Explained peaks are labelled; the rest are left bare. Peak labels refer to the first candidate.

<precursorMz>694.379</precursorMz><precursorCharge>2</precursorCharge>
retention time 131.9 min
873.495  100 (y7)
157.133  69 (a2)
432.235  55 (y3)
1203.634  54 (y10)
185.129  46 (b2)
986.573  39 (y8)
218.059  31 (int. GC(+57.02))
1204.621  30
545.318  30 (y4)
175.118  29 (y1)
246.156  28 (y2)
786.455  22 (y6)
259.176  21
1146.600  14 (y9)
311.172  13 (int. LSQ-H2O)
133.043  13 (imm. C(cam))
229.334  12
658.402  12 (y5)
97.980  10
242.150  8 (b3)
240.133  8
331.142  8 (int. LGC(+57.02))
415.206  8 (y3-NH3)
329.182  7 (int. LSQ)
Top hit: ALGC(+57.02)LSQLIWAR
Reliability: firm
PTMs: carbamidomethylation on C4
Theoretical neutral mass: 1386.7442 Da
Matched intensity: 88%
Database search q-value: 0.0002
Taxon: Caenorhabditis elegans
Measured neutral mass: 1386.743 Da
Residues whose order the peaks leave open: A1-L2

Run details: The sample was taken from Caenorhabditis elegans. Digest: trypsin. Instrument used: Q Exactive HF. Fragmentation used: HCD.